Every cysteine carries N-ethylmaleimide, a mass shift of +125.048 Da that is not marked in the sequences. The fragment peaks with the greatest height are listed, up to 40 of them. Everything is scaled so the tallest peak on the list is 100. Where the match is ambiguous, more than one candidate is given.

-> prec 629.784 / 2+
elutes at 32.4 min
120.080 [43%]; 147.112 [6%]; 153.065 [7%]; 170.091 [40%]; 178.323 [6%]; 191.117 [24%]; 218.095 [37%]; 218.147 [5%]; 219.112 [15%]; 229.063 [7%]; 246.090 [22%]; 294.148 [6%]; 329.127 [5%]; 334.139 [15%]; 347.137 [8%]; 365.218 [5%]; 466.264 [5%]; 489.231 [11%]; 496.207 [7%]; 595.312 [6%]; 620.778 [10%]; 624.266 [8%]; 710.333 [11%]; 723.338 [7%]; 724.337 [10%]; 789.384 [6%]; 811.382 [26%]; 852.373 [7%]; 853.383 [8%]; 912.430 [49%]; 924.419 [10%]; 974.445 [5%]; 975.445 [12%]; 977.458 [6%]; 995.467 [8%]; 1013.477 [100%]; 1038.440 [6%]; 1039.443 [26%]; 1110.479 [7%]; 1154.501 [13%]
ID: NMTTTDETFAK
Assignment confidence: 99%
Modified residues: none
Chemical formula: C52H83N13O21S
Monoisotopic mass: 1257.5547 Da
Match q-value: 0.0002
Annotated peaks: 147.112 (y1 +K), 218.147 (y2 +A), 365.218 (y3 +F), 466.264 (y4 +T), 595.312 (y5 +E), 710.333 (y6 +D), 811.382 (y7 +T), 912.430 (y8 +T), 1013.477 (y9 +T), 246.090 (b2 +NM), 347.137 (b3 +T), 995.467 (y9-18), 229.063 (b2-17), 329.127 (b3-18), 218.095 (a2), 620.778 (p-18^2+), 120.080 (imm(F))
Probably co-isolated: FADAEVQSDM[Oxidation]K (2+, m/z 628.78): 219.112 (b2), 294.148 (y2), 334.139 (b3), 496.207 (y4), 624.266 (y5), 852.373 (y7), 1038.440 (y9)

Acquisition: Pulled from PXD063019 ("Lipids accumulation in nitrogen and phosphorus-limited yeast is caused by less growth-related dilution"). Species listed for the study: Yarrowia lipolytica and Rhodotorula toruloides. Recorded for this sample: strain: IFO0880; material: cells; method: label-free data-dependent acquisition, Orbitrap Fusion Lumos. Proteolysis: trypsin. The fragmentation method was HCD.